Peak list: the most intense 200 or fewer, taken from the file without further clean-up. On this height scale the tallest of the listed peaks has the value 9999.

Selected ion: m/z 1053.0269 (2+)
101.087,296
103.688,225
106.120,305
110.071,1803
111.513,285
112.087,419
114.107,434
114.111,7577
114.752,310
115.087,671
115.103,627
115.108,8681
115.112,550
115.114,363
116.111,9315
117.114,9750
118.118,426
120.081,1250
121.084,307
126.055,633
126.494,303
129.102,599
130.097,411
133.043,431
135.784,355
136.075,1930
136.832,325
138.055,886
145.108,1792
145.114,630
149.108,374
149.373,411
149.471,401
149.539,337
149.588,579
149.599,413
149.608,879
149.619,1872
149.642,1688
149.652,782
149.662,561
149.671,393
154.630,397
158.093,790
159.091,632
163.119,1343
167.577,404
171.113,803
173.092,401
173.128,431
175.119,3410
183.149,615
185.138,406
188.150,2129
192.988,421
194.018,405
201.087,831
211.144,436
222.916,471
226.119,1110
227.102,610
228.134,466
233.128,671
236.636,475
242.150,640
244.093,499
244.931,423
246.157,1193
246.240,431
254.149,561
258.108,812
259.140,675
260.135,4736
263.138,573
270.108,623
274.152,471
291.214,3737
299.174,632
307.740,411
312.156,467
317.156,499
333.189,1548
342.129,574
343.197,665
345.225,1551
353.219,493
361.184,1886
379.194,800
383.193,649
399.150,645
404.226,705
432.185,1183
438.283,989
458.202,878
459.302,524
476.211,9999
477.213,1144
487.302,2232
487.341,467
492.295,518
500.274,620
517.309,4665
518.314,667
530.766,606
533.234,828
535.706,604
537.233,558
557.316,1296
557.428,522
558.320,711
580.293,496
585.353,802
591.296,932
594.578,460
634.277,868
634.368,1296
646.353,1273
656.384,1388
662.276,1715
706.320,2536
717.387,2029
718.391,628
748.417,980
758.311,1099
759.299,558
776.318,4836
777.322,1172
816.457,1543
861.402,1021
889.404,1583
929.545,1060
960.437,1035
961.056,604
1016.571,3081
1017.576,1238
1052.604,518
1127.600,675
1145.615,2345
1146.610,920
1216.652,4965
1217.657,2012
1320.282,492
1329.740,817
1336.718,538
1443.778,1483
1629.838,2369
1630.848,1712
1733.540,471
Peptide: (+144.10)-DTN(+0.98)GENIAESLVAEGLATR (0.99)
Modified residues: an iTRAQ 4-plex tag on the N-terminus and deamidation on N3
Precursor error: -0.6 ppm
Explained intensity: 63%
Cleavages seen: 15 of 18
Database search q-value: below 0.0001
Protein's organism: Mus musculus
Neutral mass: 2104.039 Da
Ions assigned:
175.119 → y(1) +R
517.309 → y(5)
646.353 → y(6) +E
717.387 → y(7) +A
816.457 → y(8) +V
929.545 → y(9) +L
1016.571 → y(10) +S
1145.615 → y(11) +E
1216.652 → y(12) +A
1329.740 → y(13) +I
1443.778 → y(14) +N
1629.838 → y(16) +GE
260.135 → b(1) +(+144.10)-D
361.184 → b(2) +T
476.211 → b(3) +N(+0.98)
533.234 → b(4) +G
662.276 → b(5) +E
776.318 → b(6) +N
889.404 → b(7) +I
960.437 → b(8) +A
158.093 → y(1)-NH3
259.140 → y(2)-NH3
1127.600 → y(11)-H2O
458.202 → b(3)-H2O
758.311 → b(6)-H2O
759.299 → b(6)-NH3
333.189 → a(2)
634.277 → a(5)
861.402 → a(7)
171.113 → internal VA
173.092 → internal AT
201.087 → internal AE
228.134 → internal NI
242.150 → internal GLA
244.093 → internal EN
258.108 → internal AEG
299.174 → internal NIA
343.197 → internal GLAT
112.087 → R-NH3 immonium
145.108 → cleaved tag
114.107 → reporter ion
114.111 → reporter ion
115.103 → reporter ion
115.108 → reporter ion
115.112 → reporter ion
115.114 → reporter ion
116.111 → reporter ion
117.114 → reporter ion
118.118 → reporter ion isotope
477.213 → b(3) isotope
518.314 → y(5) isotope
718.391 → y(7) isotope
777.322 → b(6) isotope
1017.576 → y(10) isotope
1146.610 → y(11) isotope
1217.657 → y(12) isotope
1630.848 → y(16) isotope

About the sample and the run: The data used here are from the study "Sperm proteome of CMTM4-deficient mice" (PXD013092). The sample under study is from Mus musculus. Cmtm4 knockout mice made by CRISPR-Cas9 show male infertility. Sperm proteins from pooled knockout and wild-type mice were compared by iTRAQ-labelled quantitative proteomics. Proteins were proteolysed with trypsin. Spectra from Q Exactive.